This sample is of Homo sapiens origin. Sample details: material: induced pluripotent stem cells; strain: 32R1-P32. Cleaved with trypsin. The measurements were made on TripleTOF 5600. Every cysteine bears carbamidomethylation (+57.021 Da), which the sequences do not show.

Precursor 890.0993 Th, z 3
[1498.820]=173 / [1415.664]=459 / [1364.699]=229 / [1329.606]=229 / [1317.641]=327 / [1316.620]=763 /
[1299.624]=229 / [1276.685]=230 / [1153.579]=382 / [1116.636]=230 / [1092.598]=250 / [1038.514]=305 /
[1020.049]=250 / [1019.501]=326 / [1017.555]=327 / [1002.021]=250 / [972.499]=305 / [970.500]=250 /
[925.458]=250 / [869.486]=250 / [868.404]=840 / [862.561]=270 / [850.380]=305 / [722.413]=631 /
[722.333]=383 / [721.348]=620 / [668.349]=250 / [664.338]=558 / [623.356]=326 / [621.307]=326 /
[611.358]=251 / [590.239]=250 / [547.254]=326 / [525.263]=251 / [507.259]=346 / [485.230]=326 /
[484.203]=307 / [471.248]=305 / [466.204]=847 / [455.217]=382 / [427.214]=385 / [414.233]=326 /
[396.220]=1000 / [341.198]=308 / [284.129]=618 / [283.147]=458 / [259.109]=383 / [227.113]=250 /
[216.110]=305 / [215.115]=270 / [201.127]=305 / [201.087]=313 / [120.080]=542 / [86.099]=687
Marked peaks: 86.099 (imm(L/I)), 120.080 (imm(F)), 396.220 (int. PANI), 484.203 (b5), 664.338 (y6), 721.348 (y7), 868.404 (y8), 1019.501 (y19++), 1038.514 (y10), 1316.620 (y12), 1415.664 (y13)
Suggested sequence: [Gln->pyro-Glu]-QAAETFPANIQVVYDGLFGTNTNSK
Probability: 0.90
PTMs: cyclisation to pyroglutamate on the N-terminus | Formula: C119H178N30O40 | Calculated mass: 2667.2817 Da | Error: -2.1 ppm | Bond coverage: 8 of 24 | Protein's organism: Homo sapiens | Residues whose order the peaks leave open: Q1-T5, P7-V12, Y14-D15, G16-L17, T20-K25